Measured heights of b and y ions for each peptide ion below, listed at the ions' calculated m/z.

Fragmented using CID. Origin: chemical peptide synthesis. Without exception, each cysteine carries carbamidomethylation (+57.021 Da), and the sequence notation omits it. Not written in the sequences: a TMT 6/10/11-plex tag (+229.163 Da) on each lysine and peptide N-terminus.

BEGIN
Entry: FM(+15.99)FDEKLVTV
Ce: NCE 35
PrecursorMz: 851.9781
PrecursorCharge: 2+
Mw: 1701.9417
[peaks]
377.239|70 <b1>
524.274|20 <b2>
636.839|120 <b6^2+>
671.342|30 <b3>
693.381|410 <b7^2+>
742.915|1000 <b8^2+>
786.369|270 <b4>
788.544|120 <y5>
793.439|260 <b9^2+>
915.412|60 <b5>
917.587|360 <y6>
1032.614|40 <y7>
1179.682|60 <y8>
1326.718|30 <y9>
1385.754|10 <b7>
1484.822|30 <b8>
END

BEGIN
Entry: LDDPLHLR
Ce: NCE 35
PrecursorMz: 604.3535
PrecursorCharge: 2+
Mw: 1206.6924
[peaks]
343.254|20 <b1>
458.281|120 <b2>
460.756|30 <b6^2+>
517.298|10 <b7^2+>
573.308|990 <b3>
635.399|1000 <y5>
750.426|60 <y6>
783.445|30 <b5>
865.453|10 <y7>
920.504|20 <b6>
1033.588|20 <b7>
END

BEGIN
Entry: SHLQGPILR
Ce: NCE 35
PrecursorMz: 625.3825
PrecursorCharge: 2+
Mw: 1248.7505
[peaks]
175.119|60 <y1>
249.674|15 <y4^2+>
288.203|104 <y2>
317.202|418 <b1>
348.206|104 <b4^2+>
376.716|627 <b5^2+>
398.756|15 <y7^2+>
401.287|45 <y3>
425.243|403 <b6^2+>
454.261|836 <b2>
481.785|761 <b7^2+>
498.340|313 <y4>
538.327|552 <b8^2+>
555.361|925 <y5>
567.345|880 <b3>
683.420|851 <y6>
695.404|1000 <b4>
752.425|522 <b5>
796.504|851 <y7>
849.478|75 <b6>
933.563|985 <y8>
962.562|492 <b7>
1075.646|761 <b8>
END

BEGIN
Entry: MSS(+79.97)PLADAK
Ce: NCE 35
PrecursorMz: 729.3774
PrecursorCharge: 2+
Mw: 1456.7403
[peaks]
317.192|20 <y4^2+>
361.211|50 <b1>
376.276|140 <y1>
447.313|500 <y2>
448.243|140 <b2>
562.340|100 <y3>
615.241|60 <b3>
633.377|100 <y4>
712.294|70 <b4>
746.461|10 <y5>
825.378|90 <b5>
843.514|1000 <y6>
896.415|90 <b6>
1010.512|10 <y7>
1011.442|300 <b7>
1082.479|50 <b8>
1097.544|20 <y8>
END

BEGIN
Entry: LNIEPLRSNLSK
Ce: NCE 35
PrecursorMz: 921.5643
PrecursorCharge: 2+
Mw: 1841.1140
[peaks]
343.254|120 <b1>
376.276|130 <y1>
457.297|270 <b2>
463.308|140 <y2>
570.381|200 <b3>
572.356|350 <y8^2+>
576.392|70 <y3>
576.851|10 <b8^2+>
633.872|40 <b9^2+>
636.877|30 <y9^2+>
690.435|70 <y4>
693.419|60 <y10^2+>
699.424|830 <b4>
733.930|90 <b11^2+>
750.441|120 <y11^2+>
777.467|210 <y5>
796.477|10 <b5>
909.561|40 <b6>
933.568|50 <y6>
1065.662|100 <b7>
1143.705|1000 <y8>
1152.694|40 <b8>
1266.737|70 <b9>
1272.747|230 <y9>
1379.821|70 <b10>
1385.831|130 <y10>
1466.853|120 <b11>
1499.874|230 <y11>
END

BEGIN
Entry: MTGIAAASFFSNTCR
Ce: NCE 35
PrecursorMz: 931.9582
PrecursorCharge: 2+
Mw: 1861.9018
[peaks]
361.211|250 <b1>
462.258|214 <b2>
519.280|500 <b3>
550.240|71 <y4>
616.280|71 <y11^2+>
632.364|679 <b4>
637.272|179 <y5>
701.333|36 <y13^2+>
703.401|643 <b5>
751.856|36 <y14^2+>
774.438|571 <b6>
784.341|214 <y6>
845.475|500 <b7>
1018.441|393 <y8>
1079.576|71 <b9>
1089.478|464 <y9>
1160.515|679 <y10>
1226.644|214 <b10>
1231.552|1000 <y11>
1313.676|107 <b11>
1344.636|71 <y12>
1401.658|322 <y13>
1427.719|71 <b12>
1502.706|500 <y14>
1688.797|107 <b14>
END

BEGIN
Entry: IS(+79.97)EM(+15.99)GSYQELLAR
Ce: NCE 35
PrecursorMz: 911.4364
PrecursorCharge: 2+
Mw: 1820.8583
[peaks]
343.254|410 <b1>
359.240|180 <y3>
446.748|30 <y7^2+>
472.324|610 <y4>
490.264|40 <y8^2+>
510.253|220 <b2>
592.292|40 <y10^2+>
601.367|290 <y5>
639.295|260 <b3>
656.814|90 <y11^2+>
729.425|430 <y6>
740.313|500 <y12^2+>
786.331|440 <b4>
843.352|260 <b5>
892.489|440 <y7>
930.384|70 <b6>
979.521|290 <y8>
1036.542|1000 <y9>
1093.447|190 <b7>
1183.578|590 <y10>
1221.506|150 <b8>
1312.620|840 <y11>
1350.549|240 <b9>
1463.633|170 <b10>
1479.619|230 <y12>
1576.717|120 <b11>
1647.754|240 <b12>
END

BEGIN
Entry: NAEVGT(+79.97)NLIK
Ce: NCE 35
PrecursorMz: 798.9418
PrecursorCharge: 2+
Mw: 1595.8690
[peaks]
344.213|170 <b1>
376.276|740 <y1>
415.250|130 <b2>
477.765|30 <y6^2+>
489.360|360 <y2>
527.299|20 <y7^2+>
544.293|450 <b3>
591.820|20 <y8^2+>
602.444|290 <y3>
627.339|20 <y9^2+>
643.361|380 <b4>
700.383|260 <b5>
716.487|1000 <y4>
881.397|60 <b6>
897.501|160 <y5>
954.522|130 <y6>
995.440|50 <b7>
1053.591|200 <y7>
1108.524|170 <b8>
1221.608|430 <b9>
1253.670|90 <y9>
END

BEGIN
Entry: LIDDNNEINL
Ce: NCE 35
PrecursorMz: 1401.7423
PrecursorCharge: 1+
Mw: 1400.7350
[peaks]
456.338|60 <b2>
571.365|340 <b3>
686.392|580 <b4>
800.435|110 <b5>
914.478|190 <b6>
1043.521|930 <b7>
1059.495|10 <y9>
1156.605|1000 <b8>
1270.648|710 <b9>
END

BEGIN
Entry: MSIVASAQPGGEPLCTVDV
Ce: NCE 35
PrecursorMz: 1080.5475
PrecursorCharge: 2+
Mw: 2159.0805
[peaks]
448.243|10 <b2>
561.327|30 <b3>
593.260|10 <y5>
660.395|70 <b4>
731.432|70 <b5>
803.397|200 <y7>
818.464|40 <b6>
889.501|110 <b7>
932.439|20 <y8>
989.461|30 <y9>
1017.560|1000 <b8>
1143.535|850 <y11>
1171.634|20 <b10>
1228.656|20 <b11>
1271.594|100 <y12>
1342.631|20 <y13>
1357.698|280 <b12>
1429.663|40 <y14>
1500.700|30 <y15>
1567.835|30 <b14>
1599.768|10 <y16>
END

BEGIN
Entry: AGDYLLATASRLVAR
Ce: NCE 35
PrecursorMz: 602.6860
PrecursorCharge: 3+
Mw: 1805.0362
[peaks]
175.119|60 <y1>
229.658|72 <y4^2+>
246.156|36 <y2>
301.207|24 <b1>
307.708|24 <y5^2+>
345.224|48 <y3>
386.743|12 <y7^2+>
437.267|36 <y8^2+>
458.309|133 <y4>
472.785|60 <y9^2+>
473.256|470 <b3>
529.327|96 <y10^2+>
585.870|48 <y11^2+>
636.319|374 <b4>
667.401|1000 <y12^2+>
674.875|133 <b11^2+>
701.442|36 <y6>
724.915|36 <y13^2+>
731.417|217 <b12^2+>
749.403|723 <b5>
753.425|193 <y14^2+>
772.479|36 <y7>
780.951|530 <b13^2+>
816.470|687 <b14^2+>
862.487|181 <b6>
873.526|36 <y8>
933.524|84 <b7>
944.564|12 <y9>
1034.572|24 <b8>
1057.648|12 <y10>
END